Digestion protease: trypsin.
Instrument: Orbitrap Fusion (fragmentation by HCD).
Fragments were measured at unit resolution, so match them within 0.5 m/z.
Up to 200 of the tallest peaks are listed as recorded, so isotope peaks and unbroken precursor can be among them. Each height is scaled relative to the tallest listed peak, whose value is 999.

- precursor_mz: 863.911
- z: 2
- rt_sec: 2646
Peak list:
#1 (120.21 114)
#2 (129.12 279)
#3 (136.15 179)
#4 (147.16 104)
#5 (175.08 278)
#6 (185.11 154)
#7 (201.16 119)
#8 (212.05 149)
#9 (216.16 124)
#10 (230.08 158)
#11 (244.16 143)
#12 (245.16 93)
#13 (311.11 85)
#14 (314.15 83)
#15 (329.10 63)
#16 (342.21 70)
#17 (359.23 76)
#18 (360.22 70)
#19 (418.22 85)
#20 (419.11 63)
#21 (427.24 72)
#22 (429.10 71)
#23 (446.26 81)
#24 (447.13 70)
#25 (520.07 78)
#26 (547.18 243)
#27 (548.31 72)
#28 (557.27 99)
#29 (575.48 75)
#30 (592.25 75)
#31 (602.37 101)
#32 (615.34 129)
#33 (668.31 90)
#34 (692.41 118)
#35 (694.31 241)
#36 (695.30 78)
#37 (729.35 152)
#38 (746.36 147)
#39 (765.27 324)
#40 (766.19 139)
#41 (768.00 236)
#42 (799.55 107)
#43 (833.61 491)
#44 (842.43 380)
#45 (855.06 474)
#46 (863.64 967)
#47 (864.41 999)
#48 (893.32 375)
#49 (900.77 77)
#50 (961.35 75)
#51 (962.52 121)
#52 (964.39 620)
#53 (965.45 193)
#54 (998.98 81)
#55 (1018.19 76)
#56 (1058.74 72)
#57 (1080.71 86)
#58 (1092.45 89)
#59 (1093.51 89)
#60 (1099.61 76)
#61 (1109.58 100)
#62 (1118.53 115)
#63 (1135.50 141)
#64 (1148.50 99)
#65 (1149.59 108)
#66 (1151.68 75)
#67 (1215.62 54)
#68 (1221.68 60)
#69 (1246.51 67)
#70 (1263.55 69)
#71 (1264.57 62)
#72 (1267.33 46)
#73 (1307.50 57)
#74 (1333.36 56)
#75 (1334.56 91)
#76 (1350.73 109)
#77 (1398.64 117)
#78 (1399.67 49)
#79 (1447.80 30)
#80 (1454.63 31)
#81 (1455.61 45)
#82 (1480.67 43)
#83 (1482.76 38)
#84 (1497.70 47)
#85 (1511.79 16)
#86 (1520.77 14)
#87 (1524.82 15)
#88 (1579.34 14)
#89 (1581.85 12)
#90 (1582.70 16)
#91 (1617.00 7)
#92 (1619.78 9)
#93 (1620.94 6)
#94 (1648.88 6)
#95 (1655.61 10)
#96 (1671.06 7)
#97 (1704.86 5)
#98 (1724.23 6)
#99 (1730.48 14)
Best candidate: QTFSQK(+43.01)AQAFEQDR
Probability correct: 90%
Other candidates: none
PTMs: carbamylation on K6; Calculated monoisotopic mass: 1725.8071 Da; Intensity explained: 35%; Cleavages seen: 11 of 13; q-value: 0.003; Measured neutral mass: 1725.807 Da
Fragment annotation: 175.08 -> y1, 212.05 -> b2-H2O, 230.08 -> b2, 418.22 -> y3, 446.26 -> b4-H2O, 547.18 -> y4, 548.31 -> y4 M+1, 592.25 -> b5, 694.31 -> y5, 695.30 -> y5 M+1, 746.36 -> b6-NH3, 765.27 -> y6, 766.19 -> y6 M+1, 855.06 -> precursor-H2O++, 893.32 -> y7, 962.52 -> b8, 964.39 -> y8, 965.45 -> y8 M+1, 1135.50 -> y9, 1246.51 -> y10-NH3, 1263.55 -> y10, 1264.57 -> y10 M+1, 1350.73 -> y11, 1480.67 -> y12-NH3, 1497.70 -> y12